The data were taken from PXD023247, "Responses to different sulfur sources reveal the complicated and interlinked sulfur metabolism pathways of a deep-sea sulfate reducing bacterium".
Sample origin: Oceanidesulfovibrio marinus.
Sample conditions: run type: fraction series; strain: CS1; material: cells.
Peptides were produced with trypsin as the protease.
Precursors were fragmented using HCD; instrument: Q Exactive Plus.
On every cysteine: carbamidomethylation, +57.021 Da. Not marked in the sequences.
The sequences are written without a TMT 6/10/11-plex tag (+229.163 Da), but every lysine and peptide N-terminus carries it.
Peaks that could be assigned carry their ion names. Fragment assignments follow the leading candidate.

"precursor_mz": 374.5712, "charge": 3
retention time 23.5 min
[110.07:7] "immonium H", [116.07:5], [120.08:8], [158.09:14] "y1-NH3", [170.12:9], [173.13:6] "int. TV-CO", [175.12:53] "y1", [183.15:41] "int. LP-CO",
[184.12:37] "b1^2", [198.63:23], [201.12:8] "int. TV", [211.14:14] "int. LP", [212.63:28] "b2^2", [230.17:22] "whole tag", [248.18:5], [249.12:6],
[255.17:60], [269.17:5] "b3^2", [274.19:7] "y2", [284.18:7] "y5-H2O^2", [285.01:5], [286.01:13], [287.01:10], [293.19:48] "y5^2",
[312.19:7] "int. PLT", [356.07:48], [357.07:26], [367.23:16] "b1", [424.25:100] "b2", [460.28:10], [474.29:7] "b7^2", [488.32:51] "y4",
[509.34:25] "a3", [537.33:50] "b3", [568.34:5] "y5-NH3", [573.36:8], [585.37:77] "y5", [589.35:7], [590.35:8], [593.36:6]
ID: HGLPLTVR - secure
Modified residues: only the fixed ones; Elemental formula: C48[13C]4H89N14[15N]O12; Calculated monoisotopic mass: 1120.6920 Da; Precursor error: -0.2 ppm; Share of listed intensity explained: 71%; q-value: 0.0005; Organism: Oceanidesulfovibrio marinus